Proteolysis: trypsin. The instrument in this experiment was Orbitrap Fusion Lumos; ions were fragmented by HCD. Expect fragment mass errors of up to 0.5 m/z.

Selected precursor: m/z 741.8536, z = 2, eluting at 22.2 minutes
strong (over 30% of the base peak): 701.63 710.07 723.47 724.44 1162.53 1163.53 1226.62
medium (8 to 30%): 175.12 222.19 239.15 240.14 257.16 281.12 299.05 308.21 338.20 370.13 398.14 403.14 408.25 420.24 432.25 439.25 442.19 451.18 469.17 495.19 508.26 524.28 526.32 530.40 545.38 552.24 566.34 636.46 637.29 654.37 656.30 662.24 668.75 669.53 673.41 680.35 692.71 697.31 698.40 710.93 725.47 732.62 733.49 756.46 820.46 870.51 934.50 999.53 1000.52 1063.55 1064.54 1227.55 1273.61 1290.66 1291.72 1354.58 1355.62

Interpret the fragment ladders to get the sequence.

Precursor at m/z 741.8536 and 2+, hence neutral mass 1481.693 Da.

In the y series, reading runs from the C-terminus and begins at water plus a proton (19.018):
y1 175.12: +156.10 = R
y3 432.25: +257.13 = tentatively A + W, or E + K/Q, or R + T, order unknown
y4 545.38: +113.13 = L/I
y5 673.41: +128.03 = K/Q
y6 820.46: +147.05 = a mass that would fit F, or M(+15.99)
y7 934.50: +114.04 = N
y8 1063.55: +129.05 = E
y9 1226.62: +163.07 = Y
y10 1354.58: +127.96 = K/Q
Mass difference, last y ion to MH+: 128.12 = K/Q

b series from the N-terminal end, starting value H+ (1.007):
b2 257.16: +256.15 = a mass that would fit K/Q + K/Q
b3 420.24: +163.08 = Y

Reading, N- to C-terminus: (K/Q)(K/Q)YEN(147.05 Da)(K/Q)L(257.13 Da)R (unresolved stretches are given as masses). Read L as L or I.

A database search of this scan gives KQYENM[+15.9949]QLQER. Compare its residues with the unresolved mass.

The gap of 147.05 is M[+15.9949], calculated 147.035.
The gap of 257.13 is QE, calculated 257.101.
Calculated mass 1481.693 Da; observed 1481.693 Da.

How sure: 99%
Annotation:
mz,ion
1162.53,b9-NH3
1226.62,y9
1163.53,b9-NH3 isotope
1227.55,y9 isotope
1290.66,b10-H2O
175.12,y1
1063.55,y8
1354.58,y10
240.14,b2-NH3
934.50,y7
432.25,y3
239.15,b2-H2O
545.38,y4
656.30,y5-NH3
1064.54,y8 isotope
1291.72,b10-H2O isotope
673.41,y5
257.16,b2
420.24,b3
403.14,b3-NH3
820.46,y6
1355.62,y10 isotope